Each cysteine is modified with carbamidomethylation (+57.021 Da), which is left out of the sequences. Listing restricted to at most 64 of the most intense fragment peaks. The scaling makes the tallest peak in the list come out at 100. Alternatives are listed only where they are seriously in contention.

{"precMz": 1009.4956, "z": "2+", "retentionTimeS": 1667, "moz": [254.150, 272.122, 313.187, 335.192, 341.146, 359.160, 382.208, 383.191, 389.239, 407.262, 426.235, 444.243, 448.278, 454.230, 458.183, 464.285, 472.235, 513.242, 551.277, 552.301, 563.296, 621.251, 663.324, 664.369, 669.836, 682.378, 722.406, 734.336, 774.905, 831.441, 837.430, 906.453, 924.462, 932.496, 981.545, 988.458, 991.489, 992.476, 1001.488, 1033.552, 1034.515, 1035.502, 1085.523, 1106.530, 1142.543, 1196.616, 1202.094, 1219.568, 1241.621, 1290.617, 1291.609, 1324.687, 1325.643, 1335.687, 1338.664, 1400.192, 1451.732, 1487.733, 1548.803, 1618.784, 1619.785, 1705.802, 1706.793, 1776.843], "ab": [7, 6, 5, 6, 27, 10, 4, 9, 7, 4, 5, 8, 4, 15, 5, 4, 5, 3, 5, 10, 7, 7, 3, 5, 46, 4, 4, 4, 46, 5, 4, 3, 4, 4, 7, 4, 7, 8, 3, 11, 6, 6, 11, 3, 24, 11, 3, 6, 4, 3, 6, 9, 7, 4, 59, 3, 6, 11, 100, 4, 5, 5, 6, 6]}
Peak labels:
313.187 → b3
335.192 → y3
382.208 → b4-H2O
383.191 → b4-NH3
448.278 → y4
513.242 → b5-H2O
563.296 → y5
932.496 → y8
1033.552 → y9
1196.616 → y10
1324.687 → y11
1487.733 → y12
1618.784 → y13
1619.785 → y13 M+1
1705.802 → y14
1706.793 → y14 M+1
1776.843 → y15
Matches: {"LQASMYQYTQQLDLTSK": "99%"}
Formula: C88H140N22O30S
Calculated monoisotopic mass: 2016.9826 Da
Precursor mass error: -3.0 ppm
Explained intensity: 17%
Bond coverage: 11 of 16
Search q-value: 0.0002
Taxon: Myxococcus xanthus
Observed mass: 2016.977 Da
Cleavage: one end was not made by the enzyme
Order not fixed by the main ion series: L1-Q2, Q10-L12, T15-K17

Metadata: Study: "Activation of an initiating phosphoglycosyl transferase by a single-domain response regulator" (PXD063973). This one is from Myxococcus xanthus DK 1622. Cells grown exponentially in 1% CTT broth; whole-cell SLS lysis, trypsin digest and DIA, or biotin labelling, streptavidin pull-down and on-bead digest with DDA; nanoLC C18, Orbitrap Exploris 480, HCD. Proteins were digested with trypsin. Measured on Orbitrap Exploris 480 (HCD).